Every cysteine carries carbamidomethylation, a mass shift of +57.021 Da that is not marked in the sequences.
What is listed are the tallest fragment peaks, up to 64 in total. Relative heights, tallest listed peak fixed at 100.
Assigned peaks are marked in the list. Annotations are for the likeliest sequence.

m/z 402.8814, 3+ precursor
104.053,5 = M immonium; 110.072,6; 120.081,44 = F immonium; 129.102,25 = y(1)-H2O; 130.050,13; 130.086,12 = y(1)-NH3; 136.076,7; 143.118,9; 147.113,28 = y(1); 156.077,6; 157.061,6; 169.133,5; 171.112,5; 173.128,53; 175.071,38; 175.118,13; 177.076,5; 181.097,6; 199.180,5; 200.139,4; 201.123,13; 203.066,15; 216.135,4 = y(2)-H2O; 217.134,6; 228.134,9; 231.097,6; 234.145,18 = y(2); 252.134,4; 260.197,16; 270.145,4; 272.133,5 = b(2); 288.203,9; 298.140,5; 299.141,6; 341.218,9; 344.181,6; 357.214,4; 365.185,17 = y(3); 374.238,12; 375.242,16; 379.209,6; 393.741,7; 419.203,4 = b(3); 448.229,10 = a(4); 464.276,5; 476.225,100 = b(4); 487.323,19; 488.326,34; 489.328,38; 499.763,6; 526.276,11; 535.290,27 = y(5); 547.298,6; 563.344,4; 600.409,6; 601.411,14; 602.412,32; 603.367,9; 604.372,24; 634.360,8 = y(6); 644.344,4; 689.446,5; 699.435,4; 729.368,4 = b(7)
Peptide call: RDFGPVGIMSK
Probability correct: 99%
Mods: none | Elemental formula: C53H87N15O15S | Calculated mass: 1205.6227 Da | Intensity explained: 36% | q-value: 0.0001 | Protein match: Cytochrome P450 3A11 (Cyp3a11, Q64459) | Species: Mus musculus | Observed mass: 1205.622 Da

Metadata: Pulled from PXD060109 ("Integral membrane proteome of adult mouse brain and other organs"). Species sampled: Mus musculus. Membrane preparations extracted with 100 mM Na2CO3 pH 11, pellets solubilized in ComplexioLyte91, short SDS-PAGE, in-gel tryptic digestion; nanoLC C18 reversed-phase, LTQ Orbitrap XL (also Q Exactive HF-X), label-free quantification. The sample: genotype: wild type; material: intestine; extract: integral membrane fraction (carbonate-extracted); time: adult. Digest: trypsin.